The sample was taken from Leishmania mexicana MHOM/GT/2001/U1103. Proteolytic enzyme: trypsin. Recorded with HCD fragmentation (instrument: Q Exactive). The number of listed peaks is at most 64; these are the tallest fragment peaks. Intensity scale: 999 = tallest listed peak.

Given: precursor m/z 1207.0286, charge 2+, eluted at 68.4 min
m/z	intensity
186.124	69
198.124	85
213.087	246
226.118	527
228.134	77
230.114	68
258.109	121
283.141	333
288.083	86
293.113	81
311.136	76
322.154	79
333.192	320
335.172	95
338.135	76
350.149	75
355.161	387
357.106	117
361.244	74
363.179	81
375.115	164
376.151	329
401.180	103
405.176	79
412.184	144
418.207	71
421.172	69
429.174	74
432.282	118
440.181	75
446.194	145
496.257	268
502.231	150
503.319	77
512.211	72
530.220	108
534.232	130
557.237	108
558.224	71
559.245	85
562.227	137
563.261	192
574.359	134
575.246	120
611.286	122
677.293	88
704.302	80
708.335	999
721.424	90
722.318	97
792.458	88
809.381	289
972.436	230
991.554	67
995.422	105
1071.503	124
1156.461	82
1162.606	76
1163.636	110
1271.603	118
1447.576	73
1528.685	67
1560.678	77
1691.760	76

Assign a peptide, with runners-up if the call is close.
1. YGPQEFYEQAEVYTPDYWK - 90%

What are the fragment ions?
333.192	y2
496.257	y3
611.286	y4
708.335	y5
809.381	y6
972.436	y7
1071.503	y8
1271.603	y10
1528.685	y12
1691.760	y13
575.246	b5
722.318	b6
429.174	b4-NH3
557.237	b5-H2O
558.224	b5-NH3
704.302	b6-H2O
283.141	internal GPQ
355.161	internal PQE
376.151	internal PDY
405.176	internal QEF
412.184	internal GPQE
421.172	internal YEQ
440.181	internal EFY
502.231	internal PQEF
562.227	internal PDYW

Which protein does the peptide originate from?
Letm1 RBD domain-containing protein (LMXM_21_1555, E9AVE2), residues 43 to 61.

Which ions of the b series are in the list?
b5 and b6.